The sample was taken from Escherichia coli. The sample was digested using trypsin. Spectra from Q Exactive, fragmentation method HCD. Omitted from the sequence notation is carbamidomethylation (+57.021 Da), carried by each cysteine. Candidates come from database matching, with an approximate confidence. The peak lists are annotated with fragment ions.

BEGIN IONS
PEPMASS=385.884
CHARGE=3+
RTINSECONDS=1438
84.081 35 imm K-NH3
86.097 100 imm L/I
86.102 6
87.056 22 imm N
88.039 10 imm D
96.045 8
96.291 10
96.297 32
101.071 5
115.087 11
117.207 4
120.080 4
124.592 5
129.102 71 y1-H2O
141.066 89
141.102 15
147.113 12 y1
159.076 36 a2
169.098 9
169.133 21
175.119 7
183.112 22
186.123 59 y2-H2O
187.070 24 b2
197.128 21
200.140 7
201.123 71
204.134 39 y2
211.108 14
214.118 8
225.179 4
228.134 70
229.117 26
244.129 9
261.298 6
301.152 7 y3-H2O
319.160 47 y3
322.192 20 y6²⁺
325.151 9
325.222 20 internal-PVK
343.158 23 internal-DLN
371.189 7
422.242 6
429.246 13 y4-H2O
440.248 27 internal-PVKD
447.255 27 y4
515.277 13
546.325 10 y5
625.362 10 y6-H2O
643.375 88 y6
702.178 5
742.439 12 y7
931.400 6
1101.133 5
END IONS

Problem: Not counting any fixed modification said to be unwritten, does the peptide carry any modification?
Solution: No reportable modification.

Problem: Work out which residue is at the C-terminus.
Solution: Lysine (K)

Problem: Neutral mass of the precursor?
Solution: 1154.630 Da, from (m/z − 1.00728) × 3.

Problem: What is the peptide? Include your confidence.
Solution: ADLNVPVKDGK
Certainty: near certain

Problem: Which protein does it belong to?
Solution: Phosphoglycerate kinase (pgk, Q8XD03), residues 20 to 30.

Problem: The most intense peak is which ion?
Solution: The ion observed at m/z 86.097 is imm L/I. It represents the immonium ion of leucine or isoleucine.

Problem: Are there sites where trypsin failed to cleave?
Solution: n = 1; after K8.